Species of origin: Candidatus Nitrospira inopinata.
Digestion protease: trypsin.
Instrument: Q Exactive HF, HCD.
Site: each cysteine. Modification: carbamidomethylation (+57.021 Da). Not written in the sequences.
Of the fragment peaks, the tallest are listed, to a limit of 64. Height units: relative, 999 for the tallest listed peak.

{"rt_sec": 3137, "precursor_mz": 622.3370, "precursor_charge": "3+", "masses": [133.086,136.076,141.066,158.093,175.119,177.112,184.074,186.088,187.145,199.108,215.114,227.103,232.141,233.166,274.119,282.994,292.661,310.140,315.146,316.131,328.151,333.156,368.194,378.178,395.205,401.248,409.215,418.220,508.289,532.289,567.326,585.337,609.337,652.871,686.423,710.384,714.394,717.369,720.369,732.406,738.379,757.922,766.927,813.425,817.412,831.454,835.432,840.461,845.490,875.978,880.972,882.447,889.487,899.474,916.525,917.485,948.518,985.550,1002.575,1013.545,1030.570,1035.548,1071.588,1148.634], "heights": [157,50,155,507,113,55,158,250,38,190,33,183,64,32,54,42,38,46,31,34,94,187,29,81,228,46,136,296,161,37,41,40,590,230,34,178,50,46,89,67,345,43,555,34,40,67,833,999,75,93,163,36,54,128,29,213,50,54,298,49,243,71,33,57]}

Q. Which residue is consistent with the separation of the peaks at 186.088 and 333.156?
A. Peak-to-peak difference 147.068; matches phenylalanine (F), residue mass 147.068.

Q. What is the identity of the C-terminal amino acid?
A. Arginine (R).

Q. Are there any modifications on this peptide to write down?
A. None.

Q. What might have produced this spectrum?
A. {"NAFLDRLSLPETIYGR": "very strong"}

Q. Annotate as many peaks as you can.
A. 136.076 immonium Y; 158.093 a2; 175.119 y1; 186.088 b2; 199.108 int(PE-CO); 215.114 y2-NH3; 227.103 int(PE); 232.141 y2; 310.140 int(PET-H2O); 315.146 b3-H2O; 316.131 b3-NH3; 328.151 int(PET); 333.156 b3; 378.178 y3-NH3; 395.205 y3; 409.215 y7-H2O++; 418.220 y7++; 508.289 y4; 532.289 int(FLDR); 609.337 y5; 652.871 y11++; 710.384 y12++; 717.369 b6; 720.369 y6-H2O; 738.379 y6; 757.922 y13-H2O++; 766.927 y13++; 813.425 b7-NH3; 831.454 y14-H2O++; 835.432 y7; 840.461 y14++; 875.978 y15++; 889.487 a8; 899.474 b8-H2O; 917.485 b8; 948.518 y8; 1002.575 a9; 1013.545 b9-NH3; 1030.570 b9; 1035.548 y9; 1148.634 y10

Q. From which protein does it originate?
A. Uncharacterized protein (NITINOP_2473, A0A0S4KTS7), residues 57 to 72.

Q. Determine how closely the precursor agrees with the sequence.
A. The expected m/z is 622.3354, making the error +2.6 ppm.